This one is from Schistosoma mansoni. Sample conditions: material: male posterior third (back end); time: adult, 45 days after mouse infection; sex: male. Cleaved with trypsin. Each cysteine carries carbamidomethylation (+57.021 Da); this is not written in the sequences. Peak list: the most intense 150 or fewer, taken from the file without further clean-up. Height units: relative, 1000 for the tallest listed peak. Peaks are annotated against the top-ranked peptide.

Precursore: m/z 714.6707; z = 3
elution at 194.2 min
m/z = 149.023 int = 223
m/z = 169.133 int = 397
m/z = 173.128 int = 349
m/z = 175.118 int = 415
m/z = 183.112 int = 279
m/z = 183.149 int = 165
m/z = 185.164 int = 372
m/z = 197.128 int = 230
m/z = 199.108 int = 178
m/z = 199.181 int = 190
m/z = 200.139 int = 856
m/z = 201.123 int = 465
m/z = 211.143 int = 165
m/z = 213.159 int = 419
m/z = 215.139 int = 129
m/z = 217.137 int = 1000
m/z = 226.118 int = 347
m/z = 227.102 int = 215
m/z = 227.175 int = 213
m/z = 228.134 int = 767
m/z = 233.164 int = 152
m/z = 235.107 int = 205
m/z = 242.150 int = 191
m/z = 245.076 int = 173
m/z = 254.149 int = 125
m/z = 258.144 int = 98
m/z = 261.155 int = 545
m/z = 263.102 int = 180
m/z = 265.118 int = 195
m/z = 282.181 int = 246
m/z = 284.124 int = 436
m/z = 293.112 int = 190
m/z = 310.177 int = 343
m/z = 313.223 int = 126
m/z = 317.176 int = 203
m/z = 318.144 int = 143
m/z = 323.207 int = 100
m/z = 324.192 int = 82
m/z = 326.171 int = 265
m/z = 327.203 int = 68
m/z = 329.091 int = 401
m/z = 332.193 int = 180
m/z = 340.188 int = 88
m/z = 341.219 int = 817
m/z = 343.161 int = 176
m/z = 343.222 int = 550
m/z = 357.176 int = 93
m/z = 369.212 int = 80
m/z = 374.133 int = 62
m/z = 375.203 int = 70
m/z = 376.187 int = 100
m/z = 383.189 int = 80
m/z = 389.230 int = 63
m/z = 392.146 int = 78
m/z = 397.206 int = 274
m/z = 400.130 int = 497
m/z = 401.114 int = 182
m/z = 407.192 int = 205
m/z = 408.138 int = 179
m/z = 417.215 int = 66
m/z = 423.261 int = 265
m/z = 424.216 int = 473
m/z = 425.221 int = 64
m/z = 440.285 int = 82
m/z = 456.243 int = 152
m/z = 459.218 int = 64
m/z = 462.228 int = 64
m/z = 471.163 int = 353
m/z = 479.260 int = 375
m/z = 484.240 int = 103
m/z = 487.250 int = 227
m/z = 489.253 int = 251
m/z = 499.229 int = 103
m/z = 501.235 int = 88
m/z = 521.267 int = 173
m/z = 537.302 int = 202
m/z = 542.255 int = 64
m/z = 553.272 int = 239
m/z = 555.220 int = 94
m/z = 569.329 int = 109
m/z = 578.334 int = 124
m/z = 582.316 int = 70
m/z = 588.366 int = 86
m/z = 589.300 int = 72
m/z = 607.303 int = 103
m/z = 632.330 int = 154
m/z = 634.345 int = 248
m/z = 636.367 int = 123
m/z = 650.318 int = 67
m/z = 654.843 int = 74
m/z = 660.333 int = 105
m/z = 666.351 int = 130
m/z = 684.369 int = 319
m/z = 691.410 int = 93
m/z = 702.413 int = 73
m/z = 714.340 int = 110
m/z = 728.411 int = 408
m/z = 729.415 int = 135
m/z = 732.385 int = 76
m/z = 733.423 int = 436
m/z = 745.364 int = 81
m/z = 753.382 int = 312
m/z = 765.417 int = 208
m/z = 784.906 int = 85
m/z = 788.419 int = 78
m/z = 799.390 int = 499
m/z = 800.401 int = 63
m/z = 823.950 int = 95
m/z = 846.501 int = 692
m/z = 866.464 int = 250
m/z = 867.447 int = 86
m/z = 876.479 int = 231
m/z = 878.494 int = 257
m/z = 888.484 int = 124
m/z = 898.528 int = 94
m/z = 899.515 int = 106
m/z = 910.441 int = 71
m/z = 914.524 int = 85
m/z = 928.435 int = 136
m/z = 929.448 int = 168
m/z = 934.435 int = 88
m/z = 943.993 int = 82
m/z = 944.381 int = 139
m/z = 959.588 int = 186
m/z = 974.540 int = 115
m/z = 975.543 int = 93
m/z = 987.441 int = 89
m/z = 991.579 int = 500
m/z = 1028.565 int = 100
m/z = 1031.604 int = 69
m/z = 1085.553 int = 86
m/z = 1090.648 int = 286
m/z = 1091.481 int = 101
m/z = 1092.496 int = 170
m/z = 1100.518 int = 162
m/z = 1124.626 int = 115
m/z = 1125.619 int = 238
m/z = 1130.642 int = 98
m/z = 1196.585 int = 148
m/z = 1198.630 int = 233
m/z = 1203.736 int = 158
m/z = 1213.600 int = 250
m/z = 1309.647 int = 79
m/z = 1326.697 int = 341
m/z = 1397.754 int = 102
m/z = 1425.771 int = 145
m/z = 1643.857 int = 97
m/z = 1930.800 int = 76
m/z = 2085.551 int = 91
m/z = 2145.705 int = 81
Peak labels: 310.177: y2+ | 424.216: y3+ | 537.302: y4+ | 684.369: y5+ | 799.390: y6+ | 928.435: y7+ | 1091.481: y8+ | 318.144: b3+ | 417.215: b4+ | 407.192: y3-NH3+ | 910.441: y7-H2O+ | 934.435: b9-H2O+ | 425.221: y3+ M+1
Match: YGPVEASFTVYEDFLNYK (confidence 90%)
Modified residues: none; Chemical formula: C102H140N20O31; Monoisotopic mass: 2140.9993 Da; Error: -4.2 ppm; Explained intensity: 9%; Bond coverage: 9 of 17; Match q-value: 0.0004; Order taken from the database: Y1-P3, E5-V10, Y17-K18